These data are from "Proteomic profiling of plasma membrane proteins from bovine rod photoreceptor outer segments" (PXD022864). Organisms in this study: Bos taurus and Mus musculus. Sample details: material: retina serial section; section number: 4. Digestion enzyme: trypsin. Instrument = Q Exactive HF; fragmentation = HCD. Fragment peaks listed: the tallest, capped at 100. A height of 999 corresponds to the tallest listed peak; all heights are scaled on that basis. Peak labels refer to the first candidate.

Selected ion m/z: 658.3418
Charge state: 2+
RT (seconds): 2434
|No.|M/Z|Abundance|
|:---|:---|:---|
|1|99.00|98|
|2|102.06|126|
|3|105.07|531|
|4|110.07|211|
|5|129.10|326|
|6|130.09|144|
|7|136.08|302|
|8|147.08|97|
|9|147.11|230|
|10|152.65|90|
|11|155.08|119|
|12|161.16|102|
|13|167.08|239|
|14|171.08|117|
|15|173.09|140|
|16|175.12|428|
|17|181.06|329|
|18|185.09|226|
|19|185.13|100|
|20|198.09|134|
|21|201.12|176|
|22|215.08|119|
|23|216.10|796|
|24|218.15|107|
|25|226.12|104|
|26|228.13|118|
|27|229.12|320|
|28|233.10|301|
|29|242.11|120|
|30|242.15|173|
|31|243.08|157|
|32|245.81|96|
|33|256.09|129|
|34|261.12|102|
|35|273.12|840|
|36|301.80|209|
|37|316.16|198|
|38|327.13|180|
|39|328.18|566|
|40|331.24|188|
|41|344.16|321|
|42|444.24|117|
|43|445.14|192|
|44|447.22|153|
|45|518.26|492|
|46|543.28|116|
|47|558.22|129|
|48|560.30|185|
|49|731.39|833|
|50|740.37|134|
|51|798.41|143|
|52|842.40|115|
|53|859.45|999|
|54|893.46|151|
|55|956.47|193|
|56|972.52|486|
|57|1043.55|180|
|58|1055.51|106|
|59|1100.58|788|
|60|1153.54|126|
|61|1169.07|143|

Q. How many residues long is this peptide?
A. Number of residues: 13.

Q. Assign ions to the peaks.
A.
136.08  immonium Y
185.13  int. AI
198.09  b2-H2O
216.10  b2
242.15  int. IQ
256.09  b3-NH3
261.12  int. PY
273.12  b3
327.13  b4-NH3
344.16  b4
518.26  y5
731.39  y7
798.41  b8
842.40  y8-NH3
859.45  y8
972.52  y9
1043.55  y10
1100.58  y11

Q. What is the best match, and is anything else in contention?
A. SQGAIQGRPPYAA (near certain, 99%)

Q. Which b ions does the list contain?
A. b2, b3, b4 and b8.

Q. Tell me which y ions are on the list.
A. y5, y7, y8, y9, y10 and y11.

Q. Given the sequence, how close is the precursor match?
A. Taking 658.3413 as the calculated m/z, the error equals +0.8 ppm.